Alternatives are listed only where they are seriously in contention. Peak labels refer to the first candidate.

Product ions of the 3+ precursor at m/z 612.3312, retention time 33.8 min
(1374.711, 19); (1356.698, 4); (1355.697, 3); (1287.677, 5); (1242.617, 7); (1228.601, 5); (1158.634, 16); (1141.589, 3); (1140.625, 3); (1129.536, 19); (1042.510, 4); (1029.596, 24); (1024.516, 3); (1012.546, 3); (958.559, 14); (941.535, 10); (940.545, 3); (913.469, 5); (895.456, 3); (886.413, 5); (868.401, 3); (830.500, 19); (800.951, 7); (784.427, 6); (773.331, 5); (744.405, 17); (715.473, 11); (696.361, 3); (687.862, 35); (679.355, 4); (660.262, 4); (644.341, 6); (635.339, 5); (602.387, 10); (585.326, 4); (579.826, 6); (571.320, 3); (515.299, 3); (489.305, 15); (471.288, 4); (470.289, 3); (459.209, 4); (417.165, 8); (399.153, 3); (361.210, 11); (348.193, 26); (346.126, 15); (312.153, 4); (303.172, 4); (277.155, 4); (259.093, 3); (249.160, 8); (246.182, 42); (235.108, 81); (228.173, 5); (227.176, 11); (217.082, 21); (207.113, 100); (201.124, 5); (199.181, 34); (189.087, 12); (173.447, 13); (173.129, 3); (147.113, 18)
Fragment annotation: y1 147.113, int. IS-CO 173.129, int. SE-CO 189.087, int. LI-CO 199.181, int. IS 201.124, a2 207.113, int. SE 217.082, int. LI 227.176, y2-H2O 228.173, b2 235.108, y2 246.182, int. YL-CO 249.160, int. EE 259.093, int. YL 277.155, int. SEE 346.126, b3 348.193, y3 361.210, int. SEEA 417.165, int. ISEE 459.209, y4-H2O 471.288, y4 489.305, y9^2+ 515.299, y10^2+ 579.826, y5 602.387, y11-H2O^2+ 635.339, y11^2+ 644.341, y12-NH3^2+ 679.355, y12^2+ 687.862, y6 715.473, y13^2+ 744.405, y14^2+ 800.951, y7 830.500, y8-H2O 940.545, y8-NH3 941.535, y8 958.559, y9 1029.596, y10-H2O 1140.625, y10 1158.634, y11 1287.677, y12-H2O 1356.698, y12 1374.711
Hits:
1) AYLISEEAQDLLKDVK (99%)
Modifications: none
Calculated monoisotopic mass: 1833.9724 Da
Precursor mass error: -0.3 ppm
Intensity explained: 85%
Cleavages seen: 14 of 15
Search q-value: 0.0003
Taxon: Fusobacterium nucleatum
Residues whose order the peaks leave open: A1-Y2

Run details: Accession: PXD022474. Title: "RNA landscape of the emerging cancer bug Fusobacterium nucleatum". Sample: Fusobacterium nucleatum subsp. nucleatum ATCC 23726. Recorded for this sample: strain: ATCC 23726. For digestion, trypsin was used. Fragment spectra were generated by HCD and measured on Orbitrap Fusion.